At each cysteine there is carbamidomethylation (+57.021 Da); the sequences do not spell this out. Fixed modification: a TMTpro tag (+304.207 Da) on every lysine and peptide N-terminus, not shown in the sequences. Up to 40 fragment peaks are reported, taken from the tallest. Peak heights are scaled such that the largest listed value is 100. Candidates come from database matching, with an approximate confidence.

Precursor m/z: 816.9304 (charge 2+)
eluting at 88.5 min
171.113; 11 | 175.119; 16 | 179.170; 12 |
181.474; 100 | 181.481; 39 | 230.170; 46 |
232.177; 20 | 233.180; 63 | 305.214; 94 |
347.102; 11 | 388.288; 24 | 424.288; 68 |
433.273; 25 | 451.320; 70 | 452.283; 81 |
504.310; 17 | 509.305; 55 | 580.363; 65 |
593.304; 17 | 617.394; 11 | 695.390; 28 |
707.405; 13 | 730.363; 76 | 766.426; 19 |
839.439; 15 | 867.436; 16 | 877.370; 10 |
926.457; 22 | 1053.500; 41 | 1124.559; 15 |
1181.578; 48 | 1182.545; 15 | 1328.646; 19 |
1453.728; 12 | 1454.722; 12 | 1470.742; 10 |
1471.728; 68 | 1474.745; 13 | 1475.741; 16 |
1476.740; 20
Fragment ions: 451.320 [y1], 580.363 [y2], 695.390 [y3], 766.426 [y4], 926.457 [y5], 1124.559 [y7], 1181.578 [y8], 452.283 [b1], 509.305 [b2], 707.405 [b4], 867.436 [b5], 1053.500 [b7], 1182.545 [b8], 424.288 [a1], 839.439 [a5], 347.102 [int CAD], 305.214 [tag ion]
Peptide: FGPTCADEK (high, 99%)
Mods: only the fixed ones | Elemental formula: C59[13C]14H115N13[15N]4O22S | Error: -0.7 ppm | Species: Mus musculus

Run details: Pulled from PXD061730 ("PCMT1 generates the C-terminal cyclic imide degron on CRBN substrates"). Organisms in this study: Homo sapiens and Mus musculus. Experimental condition: run type: fraction series; material: hippocampus; tmt channels: wild type and Crbn knockout mice (4 each); fraction: 4. The proteins were cleaved with trypsin. MS instrument: Orbitrap Eclipse | fragmentation: HCD.